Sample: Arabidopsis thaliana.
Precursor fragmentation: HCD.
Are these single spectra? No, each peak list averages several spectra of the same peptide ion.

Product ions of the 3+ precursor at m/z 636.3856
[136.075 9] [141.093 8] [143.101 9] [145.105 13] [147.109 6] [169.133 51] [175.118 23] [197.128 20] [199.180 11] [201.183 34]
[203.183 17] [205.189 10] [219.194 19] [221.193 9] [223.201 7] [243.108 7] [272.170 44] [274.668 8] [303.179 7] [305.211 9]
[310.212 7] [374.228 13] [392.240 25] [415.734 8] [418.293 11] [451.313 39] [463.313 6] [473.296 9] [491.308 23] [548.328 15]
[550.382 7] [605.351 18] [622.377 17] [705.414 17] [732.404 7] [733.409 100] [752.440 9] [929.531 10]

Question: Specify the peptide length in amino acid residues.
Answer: Residue count: 13.

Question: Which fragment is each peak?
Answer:
| m/z | ion |
|---|---|
| 451.31 | y1 |
| 550.38 | y2 |
| 752.44 | y4 |
| 392.24 | b1 |
| 491.31 | b2 |
| 548.33 | b3 |
| 605.35 | b4 |
| 733.41 | b5 |
| 929.53 | b7 |
| 310.21 | y3-H2O²⁺ |
| 473.30 | b2-H2O |
| 463.31 | a2 |
| 705.41 | a5 |
| 169.13 | int PV-CO |
| 197.13 | int PV |
| 243.11 | int GGQ |
| 305.21 | whole tag |

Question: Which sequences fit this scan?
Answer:
1. (itraq8)-SVGGQPVLIDSVK(itraq8) | 99%

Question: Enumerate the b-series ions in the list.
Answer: b1, b2, b3, b4, b5 and b7.